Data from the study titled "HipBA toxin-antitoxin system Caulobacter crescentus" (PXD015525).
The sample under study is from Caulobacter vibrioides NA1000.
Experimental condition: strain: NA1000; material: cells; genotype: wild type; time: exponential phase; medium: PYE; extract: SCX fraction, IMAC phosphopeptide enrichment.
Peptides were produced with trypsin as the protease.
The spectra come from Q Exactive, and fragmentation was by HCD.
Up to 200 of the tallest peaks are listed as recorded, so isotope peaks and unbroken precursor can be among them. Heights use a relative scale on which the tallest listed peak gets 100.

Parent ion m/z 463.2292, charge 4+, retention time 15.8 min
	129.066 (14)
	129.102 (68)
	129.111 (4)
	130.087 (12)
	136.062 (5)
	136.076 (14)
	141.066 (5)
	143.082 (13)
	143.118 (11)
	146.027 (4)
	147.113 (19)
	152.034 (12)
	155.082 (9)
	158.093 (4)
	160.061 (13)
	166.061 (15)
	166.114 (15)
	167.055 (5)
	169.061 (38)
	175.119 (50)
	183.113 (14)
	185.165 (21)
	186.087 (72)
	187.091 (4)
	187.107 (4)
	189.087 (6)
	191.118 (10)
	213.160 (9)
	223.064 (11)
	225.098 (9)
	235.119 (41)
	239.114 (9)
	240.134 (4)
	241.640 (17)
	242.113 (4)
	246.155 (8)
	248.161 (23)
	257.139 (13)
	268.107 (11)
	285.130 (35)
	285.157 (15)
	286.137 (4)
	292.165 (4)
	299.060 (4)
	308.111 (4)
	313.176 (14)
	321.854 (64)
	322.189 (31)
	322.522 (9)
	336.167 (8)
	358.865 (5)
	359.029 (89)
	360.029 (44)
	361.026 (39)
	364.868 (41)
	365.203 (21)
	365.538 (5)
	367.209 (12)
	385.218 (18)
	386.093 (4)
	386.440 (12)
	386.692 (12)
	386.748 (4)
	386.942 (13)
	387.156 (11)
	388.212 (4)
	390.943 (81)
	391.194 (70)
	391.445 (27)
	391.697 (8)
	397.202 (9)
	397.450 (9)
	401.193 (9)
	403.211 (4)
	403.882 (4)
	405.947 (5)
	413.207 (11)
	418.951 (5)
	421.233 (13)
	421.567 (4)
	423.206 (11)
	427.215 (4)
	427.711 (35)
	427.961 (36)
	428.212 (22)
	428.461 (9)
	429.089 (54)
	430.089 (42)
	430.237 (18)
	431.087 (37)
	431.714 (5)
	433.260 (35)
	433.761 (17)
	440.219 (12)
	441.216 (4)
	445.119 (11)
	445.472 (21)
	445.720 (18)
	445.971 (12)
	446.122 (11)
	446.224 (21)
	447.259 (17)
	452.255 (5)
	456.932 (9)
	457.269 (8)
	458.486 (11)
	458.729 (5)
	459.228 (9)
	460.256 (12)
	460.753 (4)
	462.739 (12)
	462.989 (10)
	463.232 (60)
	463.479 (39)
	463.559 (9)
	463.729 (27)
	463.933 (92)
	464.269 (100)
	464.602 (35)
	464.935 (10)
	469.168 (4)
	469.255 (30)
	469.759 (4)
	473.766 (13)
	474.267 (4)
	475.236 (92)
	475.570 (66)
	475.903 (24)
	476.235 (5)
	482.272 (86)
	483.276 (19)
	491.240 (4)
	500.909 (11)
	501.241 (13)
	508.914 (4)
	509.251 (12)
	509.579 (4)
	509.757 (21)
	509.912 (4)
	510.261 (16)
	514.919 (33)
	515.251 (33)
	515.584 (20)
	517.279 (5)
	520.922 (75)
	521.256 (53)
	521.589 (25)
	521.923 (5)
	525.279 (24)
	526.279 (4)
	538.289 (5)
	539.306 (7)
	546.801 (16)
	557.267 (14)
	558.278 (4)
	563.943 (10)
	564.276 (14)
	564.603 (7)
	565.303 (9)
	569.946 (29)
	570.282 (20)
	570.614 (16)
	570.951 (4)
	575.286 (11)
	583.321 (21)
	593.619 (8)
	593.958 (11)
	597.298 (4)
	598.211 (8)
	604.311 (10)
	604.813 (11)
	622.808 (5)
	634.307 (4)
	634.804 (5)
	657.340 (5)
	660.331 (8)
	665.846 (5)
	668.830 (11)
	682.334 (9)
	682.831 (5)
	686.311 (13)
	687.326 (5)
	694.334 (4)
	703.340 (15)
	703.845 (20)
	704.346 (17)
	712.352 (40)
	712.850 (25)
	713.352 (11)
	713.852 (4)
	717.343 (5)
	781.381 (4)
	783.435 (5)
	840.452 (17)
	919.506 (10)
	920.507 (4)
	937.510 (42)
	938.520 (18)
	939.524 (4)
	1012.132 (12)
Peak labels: y1 at 175.12, y2^2+ at 166.11, y3 at 460.26, y7^2+ at 482.27, y7^3+ at 321.85, y8^2+ at 546.80, y8^3+ at 364.87, y9^2+ at 604.31, y9^3+ at 403.21, y10^2+ at 668.83, y10^3+ at 446.22, y11^2+ at 712.35, y11^3+ at 475.24, y12^3+ at 520.92, y12^4+ at 390.94, y13^3+ at 569.95, y13^4+ at 427.71, y14^3+ at 593.62, y14^4+ at 445.47, b2 at 143.08, b4 at 427.22, y1-17 at 158.09, y7-17^2+ at 473.77, y8-17^2+ at 538.29, y10-17^2+ at 660.33, y11-18^2+ at 703.34, y11-17^2+ at 703.85, p-18^4+ at 458.73, p^4+ at 463.23, int. HSED at 469.17, Y immonium at 136.08, y7^3+ M+1 at 322.19, y7^3+ M+2 at 322.52, y8^3+ M+1 at 365.20, y8^3+ M+2 at 365.54, y12^4+ M+1 at 391.19, y12^4+ M+2 at 391.45, y12^4+ M+3 at 391.70, y13^4+ M+1 at 427.96, y13^4+ M+2 at 428.21, y13^4+ M+3 at 428.46, y14^4+ M+1 at 445.72, y14^4+ M+2 at 445.97, p^4+ M+1 at 463.48, p^4+ M+2 at 463.73, y7-17^2+ M+1 at 474.27, y11^3+ M+1 at 475.57, y11^3+ M+2 at 475.90, y11^3+ M+3 at 476.24, y12^3+ M+1 at 521.26, y12^3+ M+2 at 521.59, y12^3+ M+3 at 521.92, y13^3+ M+1 at 570.28, y13^3+ M+2 at 570.61, y13^3+ M+3 at 570.95, y14^3+ M+1 at 593.96, y9^2+ M+1 at 604.81, y11-17^2+ M+1 at 704.35, y11^2+ M+1 at 712.85, y11^2+ M+2 at 713.35, y11^2+ M+3 at 713.85
Peptide candidates:
- AAFHSEDEYRLAERR	0.99
Monoisotopic mass: 1848.8867 Da
Precursor mass error: +0.5 ppm
Backbone bonds with an ion: 11 of 14
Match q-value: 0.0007
Taxon: Caulobacter vibrioides
Residues the ladder does not order: Y9-A12